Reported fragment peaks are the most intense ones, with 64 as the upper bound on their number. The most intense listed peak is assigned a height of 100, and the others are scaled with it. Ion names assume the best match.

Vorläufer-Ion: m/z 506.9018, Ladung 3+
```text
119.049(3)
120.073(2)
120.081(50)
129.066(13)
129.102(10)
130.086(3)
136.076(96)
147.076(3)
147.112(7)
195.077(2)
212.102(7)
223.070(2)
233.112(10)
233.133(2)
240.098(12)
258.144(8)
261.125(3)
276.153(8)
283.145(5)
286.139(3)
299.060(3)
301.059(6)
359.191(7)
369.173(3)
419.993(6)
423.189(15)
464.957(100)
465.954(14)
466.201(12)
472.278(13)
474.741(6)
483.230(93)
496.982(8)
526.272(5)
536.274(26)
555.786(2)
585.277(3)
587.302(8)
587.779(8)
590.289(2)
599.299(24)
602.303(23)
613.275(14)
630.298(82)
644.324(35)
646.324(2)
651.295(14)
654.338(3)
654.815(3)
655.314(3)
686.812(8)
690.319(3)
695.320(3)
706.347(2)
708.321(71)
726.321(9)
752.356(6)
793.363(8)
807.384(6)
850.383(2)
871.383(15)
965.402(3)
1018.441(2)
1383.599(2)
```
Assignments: imm(F) at 120.081 | y1-18 at 129.102 | y1-17 at 130.086 | imm(Y) at 136.076 | y1 at 147.112 | y3^2 at 212.102 | int. LM(+15.99)-28 at 233.133 | b2-18 at 240.098 | y2-18 at 258.144 | int. LM(+15.99) at 261.125 | y2 at 276.153 | int. GDL at 286.139 | y3-64 at 359.191 | y3 at 423.189 | y4-64 at 472.278 | b4-18 at 483.230 | y4 at 536.274 | y5-64 at 587.302 | y9^2 at 587.779 | b10-18^2 at 613.275 | b5-18 at 630.298 | y6-64 at 644.324 | y5 at 651.295 | y11-17^2 at 686.812 | y6-18 at 690.319 | y11^2 at 695.320 | y6 at 708.321 | b6-18 at 793.363 | y7-64 at 807.384 | b7-18 at 850.383 | y7 at 871.383 | b8-18 at 965.402 | y8 at 1018.441
Putative peptide: EQSRFYGDLM(+15.99)EK (0.99)
Mods: oxidation on M10
Formula: C65H99N17O23S
Calculated mass: 1517.6820 Da
Precursor mass error: +1.0 ppm
Bond coverage: 10 of 11
Protein's organism: Homo sapiens
Order taken from the database: Q2-S3

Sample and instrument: Sample origin: Homo sapiens. Peptides were produced with trypsin as the protease. How were the ions fragmented? By HCD.